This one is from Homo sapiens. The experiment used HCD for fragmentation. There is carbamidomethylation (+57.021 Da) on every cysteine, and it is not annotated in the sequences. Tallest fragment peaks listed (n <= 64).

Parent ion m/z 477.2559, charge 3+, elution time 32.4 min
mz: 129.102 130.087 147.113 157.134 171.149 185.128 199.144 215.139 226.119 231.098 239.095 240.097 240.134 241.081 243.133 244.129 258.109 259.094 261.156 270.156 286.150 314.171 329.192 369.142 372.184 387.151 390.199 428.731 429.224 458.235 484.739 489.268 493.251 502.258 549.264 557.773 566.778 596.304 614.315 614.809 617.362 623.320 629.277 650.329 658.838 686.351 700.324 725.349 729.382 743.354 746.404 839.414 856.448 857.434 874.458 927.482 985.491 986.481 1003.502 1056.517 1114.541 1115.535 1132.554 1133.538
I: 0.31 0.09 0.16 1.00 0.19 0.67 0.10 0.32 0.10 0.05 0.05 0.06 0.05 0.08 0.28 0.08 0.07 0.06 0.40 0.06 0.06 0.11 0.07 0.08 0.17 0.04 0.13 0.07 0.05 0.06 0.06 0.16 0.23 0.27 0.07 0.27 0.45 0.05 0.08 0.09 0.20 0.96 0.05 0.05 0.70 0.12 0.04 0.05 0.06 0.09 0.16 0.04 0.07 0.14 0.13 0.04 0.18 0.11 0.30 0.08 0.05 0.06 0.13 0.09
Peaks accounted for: y1 = 147.113 | y2 = 261.156 | y3 = 390.199 | y4 = 489.268 | y5 = 617.362 | y6 = 746.404 | y7 = 874.458 | y8 = 1003.502 | y8^2 = 502.258 | y9 = 1132.554 | y9^2 = 566.778 | y10^2 = 623.320 | y11^2 = 658.838 | b2 = 185.128 | y1-18 = 129.102 | y1-17 = 130.087 | y2-17 = 244.129 | y3-18 = 372.184 | y6-17 = 729.382 | y7-18 = 856.448 | y7-17 = 857.434 | y7-18^2 = 428.731 | y7-17^2 = 429.224 | y8-18 = 985.491 | y8-17 = 986.481 | y8-18^2 = 493.251 | y9-18 = 1114.541 | y9-18^2 = 557.773 | y10-18^2 = 614.315 | y10-17^2 = 614.809 | y11-17^2 = 650.329 | a2 = 157.134 | internal LE-28 = 215.139 | internal EE-28 = 231.098 | internal EQ-18 = 240.097 | internal EE-18 = 241.081 | internal LE = 243.133 | internal EQ = 258.109 | internal EE = 259.094 | internal ALE = 314.171 | internal EEQ-18 = 369.142 | internal EEQ = 387.151 | y9-18 13C = 1115.535
Call: LALEEQEKVENK
Confidence: very high
Molecular formula: C61H104N16O23; Theoretical neutral mass: 1428.7460 Da; Precursor error: -0.1 ppm; Share of listed intensity explained: 86%; Cleavages seen: 11 of 11; Protein's organism: Homo sapiens; Measured neutral mass: 1428.746 Da